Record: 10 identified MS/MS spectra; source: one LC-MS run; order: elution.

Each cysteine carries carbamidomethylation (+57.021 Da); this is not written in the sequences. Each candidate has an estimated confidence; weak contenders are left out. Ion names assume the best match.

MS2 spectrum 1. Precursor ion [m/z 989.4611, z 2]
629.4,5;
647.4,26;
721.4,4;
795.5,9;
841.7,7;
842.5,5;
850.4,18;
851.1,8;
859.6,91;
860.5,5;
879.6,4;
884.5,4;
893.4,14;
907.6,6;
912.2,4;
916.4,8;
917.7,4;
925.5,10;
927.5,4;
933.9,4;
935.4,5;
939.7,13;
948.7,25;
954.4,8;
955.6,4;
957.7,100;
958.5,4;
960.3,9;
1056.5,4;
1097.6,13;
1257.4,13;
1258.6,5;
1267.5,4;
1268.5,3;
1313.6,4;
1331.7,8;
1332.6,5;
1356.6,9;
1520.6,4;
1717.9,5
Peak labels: 647.4 = y6 | 721.4 = b6 | 850.4 = y15-18^2 | 859.6 = y8 | 860.5 = y8 iso1 | 916.4 = b16^2 or y16^2 | 960.3 = y9 | 1097.6 = y10 | 1257.4 = y11 | 1258.6 = y11 iso1 | 1313.6 = b11-18 | 1331.7 = b11 | 1332.6 = b11 iso1 | 1356.6 = y12 | 1717.9 = y15
Candidate peptides:
1. M(ox)LPTYVCHTPDGTERGK [high, 99%]
Residues the ladder does not order: M1-L2, P3-Y5, P10-D11, G12-K17

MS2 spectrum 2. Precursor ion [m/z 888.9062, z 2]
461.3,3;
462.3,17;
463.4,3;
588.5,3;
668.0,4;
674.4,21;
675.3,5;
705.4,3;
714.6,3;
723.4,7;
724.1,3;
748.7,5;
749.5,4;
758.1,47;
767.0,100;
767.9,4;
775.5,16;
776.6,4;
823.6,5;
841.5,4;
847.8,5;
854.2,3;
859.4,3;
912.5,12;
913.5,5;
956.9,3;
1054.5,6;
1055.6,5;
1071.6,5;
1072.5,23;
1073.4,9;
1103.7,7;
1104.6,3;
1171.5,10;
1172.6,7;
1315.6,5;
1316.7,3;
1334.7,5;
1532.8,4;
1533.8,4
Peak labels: 462.3 = y4 | 463.4 = y4 iso1 | 588.5 = b5-18 | 668.0 = y11^2 | 674.4 = y6 | 675.3 = y6 iso1 | 705.4 = b6 | 758.1 = y13-18^2 | 767.0 = y13^2 | 775.5 = y7 | 776.6 = y7 iso1 | 823.6 = y14^2 | 912.5 = y8 | 913.5 = y8 iso1 | 1054.5 = y9-18 | 1072.5 = y9 | 1073.4 = y9 iso1 | 1103.7 = b9 | 1104.6 = b9 iso1 | 1171.5 = y10 | 1315.6 = b11 | 1334.7 = y11 | 1532.8 = y13 | 1533.8 = y13 iso1
Candidate peptides:
1. MLPTYVCHTPDGTER [high, 99%]
Residues the ladder does not order: P3-T4, P10-D11, G12-R15

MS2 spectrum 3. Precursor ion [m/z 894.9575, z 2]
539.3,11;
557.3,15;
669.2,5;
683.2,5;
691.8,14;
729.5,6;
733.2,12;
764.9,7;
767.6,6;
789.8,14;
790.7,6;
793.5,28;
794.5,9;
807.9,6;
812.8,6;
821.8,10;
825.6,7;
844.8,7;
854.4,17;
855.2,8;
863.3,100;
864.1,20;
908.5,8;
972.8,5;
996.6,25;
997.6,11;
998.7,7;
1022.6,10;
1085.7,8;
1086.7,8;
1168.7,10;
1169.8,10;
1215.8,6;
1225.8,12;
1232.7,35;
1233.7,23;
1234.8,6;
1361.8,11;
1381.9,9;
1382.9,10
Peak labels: 539.3 = b5-18 | 557.3 = b5 | 767.6 = b7 | 793.5 = y7 | 794.5 = y7 iso1 | 821.8 = b15^2 | 908.5 = y8 | 996.6 = b9 | 997.6 = b9 iso1 | 1022.6 = y9 | 1215.8 = y11-17 | 1225.8 = b11 | 1232.7 = y11 | 1233.7 = y11 iso1 | 1361.8 = y12 | 1381.9 = b13
Candidate peptides:
1. KAVEEPLNDTKGVM(ox)LE [high, 99%]
Residues the ladder does not order: K1-E4, P6-L7, T10-K11, G12-V13, M14-L15

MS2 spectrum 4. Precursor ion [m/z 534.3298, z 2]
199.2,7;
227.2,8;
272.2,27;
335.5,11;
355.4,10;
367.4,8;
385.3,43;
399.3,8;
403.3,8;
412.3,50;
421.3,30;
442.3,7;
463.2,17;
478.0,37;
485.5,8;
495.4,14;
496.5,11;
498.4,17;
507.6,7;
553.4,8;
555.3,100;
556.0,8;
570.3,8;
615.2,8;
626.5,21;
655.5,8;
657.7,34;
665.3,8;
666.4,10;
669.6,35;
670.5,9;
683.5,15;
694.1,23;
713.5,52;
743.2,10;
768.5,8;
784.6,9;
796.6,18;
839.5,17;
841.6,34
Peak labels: 199.2 = a2 | 227.2 = b2 | 272.2 = y2 | 355.4 = b3 | 367.4 = y3-18 | 385.3 = y3 | 421.3 = y8^2 | 442.3 = b4 | 478.0 = y9^2 | 485.5 = a5 | 495.4 = b5-18 | 498.4 = y4 | 553.4 = b6-17 | 555.3 = y5 | 570.3 = b6 | 626.5 = y6 | 655.5 = a7 | 666.4 = b7-17 | 683.5 = b7 | 713.5 = y7 | 796.6 = b8 | 841.6 = y8
Candidate peptides:
1. LLQSAGIIPR [high, 99%]
Residues the ladder does not order: P9-R10

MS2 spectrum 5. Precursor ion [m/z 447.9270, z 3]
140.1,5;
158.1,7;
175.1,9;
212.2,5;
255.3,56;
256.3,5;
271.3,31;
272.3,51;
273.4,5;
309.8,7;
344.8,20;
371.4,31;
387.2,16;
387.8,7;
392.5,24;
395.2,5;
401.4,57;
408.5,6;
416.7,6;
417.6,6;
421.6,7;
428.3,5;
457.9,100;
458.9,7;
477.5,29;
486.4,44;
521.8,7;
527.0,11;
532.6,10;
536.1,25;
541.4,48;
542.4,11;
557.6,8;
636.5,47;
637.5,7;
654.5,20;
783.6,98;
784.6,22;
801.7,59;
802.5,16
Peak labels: 175.1 = y1 | 255.3 = y2-17 | 271.3 = y5^2 | 272.3 = y2 | 344.8 = y6^2 | 371.4 = y3 | 392.5 = b7-18^2 | 401.4 = b7^2 | 428.3 = y4 | 457.9 = b8^2 | 477.5 = b9-18^2 | 486.4 = b9^2 | 527.0 = b10-18^2 | 536.1 = b10^2 | 541.4 = y5 | 542.4 = y5 iso1 | 557.6 = y10^2 | 636.5 = b6-18 | 637.5 = b6-18 iso1 | 654.5 = b6 | 783.6 = b7-18 | 784.6 = b7-18 iso1 | 801.7 = b7 | 802.5 = b7 iso1
Candidate peptides:
1. EVRPTAFLGVPR [high, 99%]
Residues the ladder does not order: E1-V2, R3-A6

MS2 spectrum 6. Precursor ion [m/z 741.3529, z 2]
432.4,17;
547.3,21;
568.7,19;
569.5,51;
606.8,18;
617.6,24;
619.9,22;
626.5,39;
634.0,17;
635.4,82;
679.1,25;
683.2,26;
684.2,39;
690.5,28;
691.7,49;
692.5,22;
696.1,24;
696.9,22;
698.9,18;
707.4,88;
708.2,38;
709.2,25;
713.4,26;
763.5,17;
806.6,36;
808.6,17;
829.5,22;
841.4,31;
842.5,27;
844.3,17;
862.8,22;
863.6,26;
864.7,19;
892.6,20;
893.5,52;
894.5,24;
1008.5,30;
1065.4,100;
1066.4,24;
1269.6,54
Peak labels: 432.4 = y4 | 547.3 = y5 | 606.8 = y11^2 | 635.4 = y12^2 | 691.7 = y13^2 | 707.4 = y6 | 708.2 = y6 iso1 | 806.6 = y7 | 893.5 = y8 | 894.5 = y8 iso1 | 1008.5 = y9 | 1065.4 = y10 | 1066.4 = y10 iso1 | 1269.6 = y12
Candidate peptides:
1. VLGFGDSVCDSLGR [high, 99%]
Residues the ladder does not order: S11-R14

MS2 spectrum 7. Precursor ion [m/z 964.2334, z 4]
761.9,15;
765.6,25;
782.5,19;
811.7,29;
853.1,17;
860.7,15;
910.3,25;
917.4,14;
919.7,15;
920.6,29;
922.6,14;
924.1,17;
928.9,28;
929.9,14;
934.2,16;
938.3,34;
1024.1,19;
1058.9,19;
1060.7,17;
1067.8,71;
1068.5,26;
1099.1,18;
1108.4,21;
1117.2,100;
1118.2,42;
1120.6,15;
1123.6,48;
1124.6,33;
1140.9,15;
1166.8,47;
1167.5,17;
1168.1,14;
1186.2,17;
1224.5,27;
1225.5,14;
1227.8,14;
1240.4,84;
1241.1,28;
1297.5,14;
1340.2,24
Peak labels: 782.5 = y6 | 811.7 = b14^2 | 919.7 = b8 | 1024.1 = y18^2 | 1067.8 = y19^2 | 1117.2 = y20^2 | 1123.6 = y9 | 1124.6 = y9 iso1 | 1166.8 = y21^2 | 1186.2 = y31^3 | 1224.5 = y10 | 1225.5 = y10 iso1 | 1240.4 = y22^2 | 1340.2 = y24^2
Candidate peptides:
1. NLAHLEKIQQSLFVVSLDDSSPHATPEDYTEITR [fairly high, 90%]
Residues the ladder does not order: N1-A3, H4-I8, S11-L12, L17-A24, P26-D28, Y29-R34

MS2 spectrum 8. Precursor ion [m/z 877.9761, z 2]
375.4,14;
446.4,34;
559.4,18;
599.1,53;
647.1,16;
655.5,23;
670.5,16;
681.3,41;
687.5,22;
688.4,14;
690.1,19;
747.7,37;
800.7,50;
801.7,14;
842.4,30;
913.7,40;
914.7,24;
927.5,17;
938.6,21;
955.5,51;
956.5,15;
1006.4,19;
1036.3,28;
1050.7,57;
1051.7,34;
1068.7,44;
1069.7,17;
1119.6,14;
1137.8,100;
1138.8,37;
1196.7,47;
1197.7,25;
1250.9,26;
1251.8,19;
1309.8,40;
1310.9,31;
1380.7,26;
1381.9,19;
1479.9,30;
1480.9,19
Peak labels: 375.4 = y3 | 446.4 = y4 | 559.4 = y5 | 599.1 = b10^2 | 655.5 = b11^2 | 670.5 = y6-17 | 687.5 = y6 | 690.1 = y12^2 | 747.7 = y13^2 | 800.7 = y7 | 801.7 = y7 iso1 | 842.4 = b7 | 913.7 = y8 | 914.7 = y8 iso1 | 927.5 = a8 | 938.6 = b8-17 | 955.5 = b8 | 956.5 = b8 iso1 | 1050.7 = y9 | 1051.7 = y9 iso1 | 1068.7 = b9 | 1069.7 = b9 iso1 | 1137.8 = y10 | 1138.8 = y10 iso1 | 1196.7 = b10 | 1197.7 = b10 iso1 | 1250.9 = y11 | 1251.8 = y11 iso1 | 1309.8 = b11 | 1310.9 = b11 iso1 | 1380.7 = b12 | 1381.9 = b12 iso1 | 1479.9 = b13 | 1480.9 = b13 iso1
Candidate peptides:
1. NFDQLSHLLQIAVEK [high, 99%]
Residues the ladder does not order: N1-F2, E14-K15

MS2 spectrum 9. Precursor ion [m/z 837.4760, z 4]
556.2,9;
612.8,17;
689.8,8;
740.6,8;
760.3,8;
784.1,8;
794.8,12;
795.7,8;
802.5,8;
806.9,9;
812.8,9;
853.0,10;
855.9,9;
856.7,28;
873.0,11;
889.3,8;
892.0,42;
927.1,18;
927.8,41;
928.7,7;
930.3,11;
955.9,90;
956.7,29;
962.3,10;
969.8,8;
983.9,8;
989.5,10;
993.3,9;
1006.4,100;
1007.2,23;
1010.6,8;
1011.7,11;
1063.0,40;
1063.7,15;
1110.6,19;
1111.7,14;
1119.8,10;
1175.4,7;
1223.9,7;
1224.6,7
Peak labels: 556.2 = b10^2 | 689.8 = y13^2 | 812.8 = y15^2 | 855.9 = y16^2 | 892.0 = y17^2 | 927.1 = y18^2 or b18-18^2 | 955.9 = y19^2 | 993.3 = y28^3 | 1006.4 = y20^2 | 1011.7 = b9 | 1063.0 = y21^2 | 1110.6 = b10 | 1111.7 = b10 iso1 | 1223.9 = b11
Candidate peptides:
1. AVLSKEYGYVILTGAASFVLVTHLAVNVGKAR [fairly high, 90%]
Residues the ladder does not order: A1-S4, K5-Y9, G14-A15, F18-V19, L20-R32

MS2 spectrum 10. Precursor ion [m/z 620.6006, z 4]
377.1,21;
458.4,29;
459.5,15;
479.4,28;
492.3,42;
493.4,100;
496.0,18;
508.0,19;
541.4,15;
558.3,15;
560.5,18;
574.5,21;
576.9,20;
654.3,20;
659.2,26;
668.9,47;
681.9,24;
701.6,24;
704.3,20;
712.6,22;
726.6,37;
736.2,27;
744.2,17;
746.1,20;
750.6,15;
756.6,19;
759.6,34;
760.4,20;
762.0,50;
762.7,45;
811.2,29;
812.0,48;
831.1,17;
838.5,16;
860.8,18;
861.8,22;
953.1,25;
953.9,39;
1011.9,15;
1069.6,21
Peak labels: 458.4 = y4 | 541.4 = b15^3 | 574.5 = b16^3 | 712.6 = b20^3 | 726.6 = b13^2 | 736.2 = b21^3 | 759.6 = y7 | 762.0 = b14^2 | 953.1 = b18-18^2 | 1011.9 = b19^2
Candidate peptides:
1. TKVHTELADILTEAVVDSVLAVR [fairly high, 90%]
Residues the ladder does not order: T1-E13, D17-V19, V22-R23

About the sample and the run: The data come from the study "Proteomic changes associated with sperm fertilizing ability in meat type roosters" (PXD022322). Sample species: Gallus gallus. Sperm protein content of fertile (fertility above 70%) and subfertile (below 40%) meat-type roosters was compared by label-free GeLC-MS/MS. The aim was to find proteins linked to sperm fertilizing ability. Sample details: material: spermatozoa. The digestion used trypsin. Tandem mass spectra were obtained on LTQ Orbitrap Velos. The fragment scans are low resolution (about ±0.5 m/z).